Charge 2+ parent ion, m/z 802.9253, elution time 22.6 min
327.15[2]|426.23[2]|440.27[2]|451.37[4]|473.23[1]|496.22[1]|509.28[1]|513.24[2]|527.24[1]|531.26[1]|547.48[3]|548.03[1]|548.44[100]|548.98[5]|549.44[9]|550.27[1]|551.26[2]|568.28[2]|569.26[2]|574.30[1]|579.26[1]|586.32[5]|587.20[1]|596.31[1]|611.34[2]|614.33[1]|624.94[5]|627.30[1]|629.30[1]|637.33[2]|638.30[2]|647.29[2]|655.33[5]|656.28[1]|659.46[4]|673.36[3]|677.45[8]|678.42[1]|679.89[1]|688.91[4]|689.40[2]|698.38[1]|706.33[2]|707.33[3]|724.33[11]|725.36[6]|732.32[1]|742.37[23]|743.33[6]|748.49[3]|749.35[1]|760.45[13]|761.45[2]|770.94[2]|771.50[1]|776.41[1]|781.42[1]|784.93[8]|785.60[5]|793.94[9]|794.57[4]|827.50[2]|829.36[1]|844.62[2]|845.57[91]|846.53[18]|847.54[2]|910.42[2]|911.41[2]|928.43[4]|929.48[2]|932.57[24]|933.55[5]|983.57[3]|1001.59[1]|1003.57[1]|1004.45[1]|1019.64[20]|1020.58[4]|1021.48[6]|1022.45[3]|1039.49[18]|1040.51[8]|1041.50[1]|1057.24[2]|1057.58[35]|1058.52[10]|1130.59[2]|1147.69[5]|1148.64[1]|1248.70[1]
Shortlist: {"IDGATQSSPAEPK[TMTpro]": "99%"}
Modifications: a TMTpro tag on K13 | Chemical formula: C62[13C]7H114N16[15N]2O25 | Precursor error: -1.1 ppm | Share of listed intensity explained: 75% | Backbone bonds with an ion: 10 of 12 | Measured neutral mass: 1603.836 Da | Order not shown by the fragments: I1-D2, G3-A4
Interpreted peaks:
ion	m/z
y1	451.37
y2	548.44
b6-H2O	568.28
b6	586.32
b6 isotope	587.20
y9++	624.94
b7-H2O	655.33
b7-H2O isotope	656.28
y3-H2O	659.46
b7	673.36
y3	677.45
y3 isotope	678.42
y11++	688.91
b8-H2O	742.37
y4	748.49
y4 isotope	749.35
b8	760.45
b8 isotope	761.45
parent-H2O++	793.94
y5	845.57
y5 isotope	846.53
b10	928.43
b10 isotope	929.48
y6	932.57
y6 isotope	933.55
y7	1019.64
y7 isotope	1020.58
b11-H2O	1039.49
b11	1057.58
b11 isotope	1058.52
y8-NH3	1130.59
y8	1147.69
y8 isotope	1148.64

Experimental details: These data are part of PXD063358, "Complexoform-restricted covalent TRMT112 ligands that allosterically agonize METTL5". Origin (species): Homo sapiens. Conditions of this sample: strain: Ramos; material: cells; extract: streptavidin enrichment of probe-labelled proteins (protein-directed ABPP); method: TMT multiplex, MS3, Orbitrap; multiplexed conditions: DMSO or competitors FWG-1A, FWG-1B, FWG-2A, FWG-2B (50 µM, 3 h) followed by alkyne probes FWG-3A, FWG-3B, FWG-4A, FWG-4B (10 µM, 1 h); fraction: 03. Digestion: trypsin. MS2 fragmentation method: CID. Fragment tolerance: 0.5 m/z.